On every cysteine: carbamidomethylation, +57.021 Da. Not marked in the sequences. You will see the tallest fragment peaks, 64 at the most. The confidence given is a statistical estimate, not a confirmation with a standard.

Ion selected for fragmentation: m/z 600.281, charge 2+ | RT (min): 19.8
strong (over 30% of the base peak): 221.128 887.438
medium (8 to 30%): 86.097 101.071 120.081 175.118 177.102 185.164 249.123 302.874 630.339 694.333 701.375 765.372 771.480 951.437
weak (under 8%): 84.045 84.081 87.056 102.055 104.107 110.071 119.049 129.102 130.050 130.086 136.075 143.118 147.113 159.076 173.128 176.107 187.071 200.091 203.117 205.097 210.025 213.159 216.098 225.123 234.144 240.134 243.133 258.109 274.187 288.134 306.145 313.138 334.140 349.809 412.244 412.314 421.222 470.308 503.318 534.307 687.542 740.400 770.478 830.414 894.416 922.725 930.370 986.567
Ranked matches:
  TFGEACLM[Oxidation]VR (0.99)
Mods: oxidation on M8
Theoretical neutral mass: 1198.5475 Da
Cleavages seen: 8 of 9
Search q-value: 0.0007
From protein: Small ribosomal subunit protein mS29 (Dap3, Q9ER88)
Position in protein: 86-95
Neutral mass: 1198.547 Da
Peak assignments: 175.118 y1 +R, 274.187 y2 +V, 421.222 y3 +M[Oxidation], 534.307 y4 +L, 694.333 y5 +C, 765.372 y6 +A, 894.416 y7 +E, 951.437 y8 +G, 249.123 b2 +TF, 306.145 b3 +G, 470.308 y4-CH4SO, 630.339 y5-CH4SO, 701.375 y6-CH4SO, 830.414 y7-CH4SO, 887.438 y8-CH4SO, 288.134 b3-H2O, 221.128 a2, 159.076 int(GE-CO), 177.102 int(FG-CO), 187.071 int(GE), 205.097 int(FG), 258.109 int(GEA), 334.140 int(FGE), 84.045 imm E-H2O, 86.097 imm L/I, 102.055 imm E, 120.081 imm F

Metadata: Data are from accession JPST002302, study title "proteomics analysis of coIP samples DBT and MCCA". The sample was obtained from Mus musculus. Heart lysates in RIPA buffer immunoprecipitated with anti-DBT, anti-MCCA or IgG on protein G beads; tryptic peptides analysed label-free by nanoLC C18 on Q Exactive HF, positive ESI, data-dependent acquisition. Recorded for this sample: genotype: wild type; treatment: IgG control pull-down. The digestion used trypsin. Fragmentation: HCD.